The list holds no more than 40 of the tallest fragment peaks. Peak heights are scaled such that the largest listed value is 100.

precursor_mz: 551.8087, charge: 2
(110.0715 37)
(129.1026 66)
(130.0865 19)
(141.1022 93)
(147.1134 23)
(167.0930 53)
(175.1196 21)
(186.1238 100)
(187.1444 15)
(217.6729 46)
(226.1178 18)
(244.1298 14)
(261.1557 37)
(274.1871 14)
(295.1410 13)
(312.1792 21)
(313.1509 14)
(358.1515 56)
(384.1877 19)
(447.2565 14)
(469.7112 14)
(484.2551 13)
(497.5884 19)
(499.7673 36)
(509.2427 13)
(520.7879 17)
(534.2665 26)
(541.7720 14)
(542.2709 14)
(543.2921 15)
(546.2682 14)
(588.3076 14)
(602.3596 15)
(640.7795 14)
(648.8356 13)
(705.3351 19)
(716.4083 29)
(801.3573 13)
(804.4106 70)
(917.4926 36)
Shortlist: {"[+57.0215]-KLVEESVNK": 0.85, "K[+57.0215]LVEESVNK": 0.05}
The fragments leave the site open.
Mods: carbamidomethylation on the N-terminus
Chemical formula: C47H83N13O17
Calculated monoisotopic mass: 1101.6030 Da
Error: -0.1 ppm
Bond coverage: 6 of 8
Protein's organism: Homo sapiens
Order not fixed by the main ion series: S6-V7
Fragment ions for the first candidate:
(110.0715 37) <unknown>
(129.1026 66) <y1-H2O>
(130.0865 19) <y1-NH3>
(141.1022 93) <unknown>
(147.1134 23) <y1>
(167.0930 53) <unknown>
(175.1196 21) <unknown>
(186.1238 100) <b1>
(187.1444 15) <unknown>
(217.6729 46) <unknown>
(226.1178 18) <unknown>
(244.1298 14) <y2-NH3>
(261.1557 37) <y2>
(274.1871 14) <unknown>
(295.1410 13) <unknown>
(312.1792 21) <unknown>
(313.1509 14) <unknown>
(358.1515 56) <unknown>
(384.1877 19) <unknown>
(447.2565 14) <y4>
(469.7112 14) <unknown>
(484.2551 13) <unknown>
(497.5884 19) <unknown>
(499.7673 36) <unknown>
(509.2427 13) <unknown>
(520.7879 17) <unknown>
(534.2665 26) <unknown>
(541.7720 14) <unknown>
(542.2709 14) <unknown>
(543.2921 15) <p-NH3^2>
(546.2682 14) <unknown>
(588.3076 14) <unknown>
(602.3596 15) <unknown>
(640.7795 14) <unknown>
(648.8356 13) <unknown>
(705.3351 19) <y6>
(716.4083 29) <unknown>
(801.3573 13) <unknown>
(804.4106 70) <y7>
(917.4926 36) <y8>

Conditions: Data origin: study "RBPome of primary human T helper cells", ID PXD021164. Taxonomy: Homo sapiens. Sample details: material: CD4+ T helper cells (TH0 culture); treatment: UV crosslinking; extract: oligo-dT RNA interactome capture eluate, RNase treated. Digested with trypsin. Spectra from Q Exactive HF, fragmentation method HCD.